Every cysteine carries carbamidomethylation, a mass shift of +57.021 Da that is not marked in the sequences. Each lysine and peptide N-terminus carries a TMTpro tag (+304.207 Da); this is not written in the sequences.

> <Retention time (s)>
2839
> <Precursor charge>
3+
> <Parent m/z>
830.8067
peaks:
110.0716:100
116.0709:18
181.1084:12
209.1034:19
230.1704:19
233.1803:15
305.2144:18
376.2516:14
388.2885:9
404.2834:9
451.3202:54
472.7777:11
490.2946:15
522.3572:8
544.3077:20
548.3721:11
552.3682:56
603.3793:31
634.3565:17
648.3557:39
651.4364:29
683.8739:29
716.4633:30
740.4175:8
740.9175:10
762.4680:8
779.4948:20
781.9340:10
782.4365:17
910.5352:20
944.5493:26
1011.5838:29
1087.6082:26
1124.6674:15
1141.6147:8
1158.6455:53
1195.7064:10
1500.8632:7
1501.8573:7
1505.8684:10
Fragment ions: imm H at 110.0716, y2 at 552.3682, y1 at 451.3202, b8 at 1158.6455, b9^2 at 648.3557, b3 at 603.3793, b4 at 716.4633, b10^2 at 683.8739, y6 at 1011.5838, y3 at 651.4364, b7 at 1087.6082, b6 at 944.5493, y4 at 779.4948, y5 at 910.5352, int AH at 209.1034, intact tag at 305.2144, b12-H2O^2 13C at 782.4365, y7 at 1124.6674, b2 at 490.2946, b1 at 376.2516, int AH-CO at 181.1084, b11^2 13C at 740.9175, y8 at 1195.7064, b12-H2O^2 at 781.9340, b8-NH3 at 1141.6147, b11^2 at 740.4175, y4-NH3 at 762.4680
Putative peptide: ANLLNNE(me)AHAITMQVTK
Match probability: 90%
Lower-ranked matches: n/a
Formula: C96[13C]14H186N26[15N]4O32S
Calculated monoisotopic mass: 2489.3921 Da
Precursor mass error: +2.5 ppm
Share of listed intensity explained: 81%
Cleavages seen: 15 of 16
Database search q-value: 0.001
Source protein: ATP-dependent DNA helicase Q1 (RECQL, P46063)
Observed mass: 2489.398 Da
Stretches of unproven order: none

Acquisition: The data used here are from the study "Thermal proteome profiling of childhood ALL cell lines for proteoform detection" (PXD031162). Origin (species): Homo sapiens. Enzyme: trypsin. MS instrument: Q Exactive HF | fragmentation: HCD.